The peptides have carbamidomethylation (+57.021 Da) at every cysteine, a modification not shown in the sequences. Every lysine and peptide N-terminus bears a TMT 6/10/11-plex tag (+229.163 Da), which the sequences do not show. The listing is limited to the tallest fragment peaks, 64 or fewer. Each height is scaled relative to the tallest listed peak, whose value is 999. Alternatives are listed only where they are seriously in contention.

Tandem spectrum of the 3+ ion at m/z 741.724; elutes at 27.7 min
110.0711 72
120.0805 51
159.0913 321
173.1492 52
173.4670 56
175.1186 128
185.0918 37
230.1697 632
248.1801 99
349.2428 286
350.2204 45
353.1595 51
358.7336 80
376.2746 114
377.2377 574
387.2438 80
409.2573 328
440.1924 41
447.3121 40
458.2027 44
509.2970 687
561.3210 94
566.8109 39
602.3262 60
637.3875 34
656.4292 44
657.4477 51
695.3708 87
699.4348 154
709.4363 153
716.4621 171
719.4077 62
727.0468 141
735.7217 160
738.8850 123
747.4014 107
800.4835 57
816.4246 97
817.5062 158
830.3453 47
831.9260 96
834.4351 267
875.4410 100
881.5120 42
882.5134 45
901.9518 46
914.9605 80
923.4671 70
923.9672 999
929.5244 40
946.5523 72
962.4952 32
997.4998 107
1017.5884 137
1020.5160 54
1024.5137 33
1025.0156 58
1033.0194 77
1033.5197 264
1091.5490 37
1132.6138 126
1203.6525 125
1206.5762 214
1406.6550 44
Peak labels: imm(F) = 120.0805; imm(W) = 159.0913; y1 = 175.1186; internal-PS = 185.0918; tag ion = 230.1697; a1 = 349.2428; y4-NH3^2 = 350.2204; y4^2 = 358.7336; b1 = 377.2377; y5^2 = 409.2573; internal-PSWS = 458.2027; y7^2 = 509.2970; b3 = 561.3210; y8^2 = 566.8109; y9^2 = 602.3262; y10^2 = 695.3708; y4-NH3 = 699.4348; y4 = 716.4621; a4 = 719.4077; precursor-H2O^3 = 735.7217; y11^2 = 738.8850; b4 = 747.4014; y5-NH3 = 800.4835; b5-H2O = 816.4246; y5 = 817.5062; y12^2 = 831.9260; b5 = 834.4351; y13^2 = 875.4410; y14-H2O^2 = 914.9605; y14^2 = 923.9672; y6-NH3 = 929.5244; y6 = 946.5523; y7 = 1017.5884; b6 = 1020.5160; b7 = 1091.5490; y8 = 1132.6138; y9 = 1203.6525; b8 = 1206.5762; b10 = 1406.6550
Best candidate: FPSWSWADAETPSKR - 99%
Modified residues: only the fixed ones
Chemical formula: C97[13C]8H153N23[15N]2O28
Calculated monoisotopic mass: 2222.1526 Da
Backbone bonds with an ion: 12 of 14
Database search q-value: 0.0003
Protein: Autophagy-related protein 3 (CTHT_0011910, G0S107)
Residues: 46-60
Organism: Chaetomium thermophilum
Measured neutral mass: 2222.150 Da

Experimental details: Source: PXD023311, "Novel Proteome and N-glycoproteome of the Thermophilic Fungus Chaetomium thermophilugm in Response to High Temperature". The biological material was derived from Thermochaetoides thermophila. Conditions of this sample: strain: CGMCC 3.17990; material: mycelium; medium: CCM medium; time: 3 days growth; temperature: 30, 50 and 55 °C mixed in one TMT set; fraction: 18. For digestion, trypsin was used. Spectra from Q Exactive Plus, fragmentation method HCD.